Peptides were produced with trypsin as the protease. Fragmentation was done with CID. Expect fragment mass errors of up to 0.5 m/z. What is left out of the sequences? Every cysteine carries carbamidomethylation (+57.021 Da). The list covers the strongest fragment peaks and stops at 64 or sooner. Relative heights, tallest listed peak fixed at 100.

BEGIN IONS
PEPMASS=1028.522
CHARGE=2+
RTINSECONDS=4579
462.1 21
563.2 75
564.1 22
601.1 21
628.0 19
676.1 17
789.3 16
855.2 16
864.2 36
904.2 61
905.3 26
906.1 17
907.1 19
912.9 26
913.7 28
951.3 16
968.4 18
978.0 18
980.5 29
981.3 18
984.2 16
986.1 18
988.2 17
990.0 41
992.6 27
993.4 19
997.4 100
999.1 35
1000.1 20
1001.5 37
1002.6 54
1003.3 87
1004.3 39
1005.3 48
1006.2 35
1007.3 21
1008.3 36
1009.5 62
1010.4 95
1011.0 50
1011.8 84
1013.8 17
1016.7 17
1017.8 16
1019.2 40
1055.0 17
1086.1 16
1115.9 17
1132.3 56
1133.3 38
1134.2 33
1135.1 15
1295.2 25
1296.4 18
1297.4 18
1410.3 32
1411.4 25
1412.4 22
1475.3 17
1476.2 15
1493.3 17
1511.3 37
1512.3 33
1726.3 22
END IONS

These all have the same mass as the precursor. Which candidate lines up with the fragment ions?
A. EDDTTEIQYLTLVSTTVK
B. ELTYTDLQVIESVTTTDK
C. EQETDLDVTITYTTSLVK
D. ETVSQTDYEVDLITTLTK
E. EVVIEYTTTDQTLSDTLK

Chosen: D (ETVSQTDYEVDLITTLTK). b and y ions matched in the spectrum: 2 for A, 2 for B, 2 for C, 13 for D and 4 for E.

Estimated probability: 99%
Annotation:
  462.1 y4
  563.2 y5
  564.1 y5 13C
  628.0 b6-H2O
  676.1 y6
  789.3 y7
  864.2 y15(2+)
  904.2 y8
  905.3 y8 13C
  907.1 b8-NH3
  1003.3 y9
  1004.3 y9 13C
  1019.2 parent-H2O(2+)
  1132.3 y10
  1133.3 y10 13C
  1295.2 y11
  1410.3 y12
  1411.4 y12 13C
  1475.3 b13-H2O
  1476.2 b13-H2O 13C
  1493.3 b13
  1511.3 y13
  1512.3 y13 13C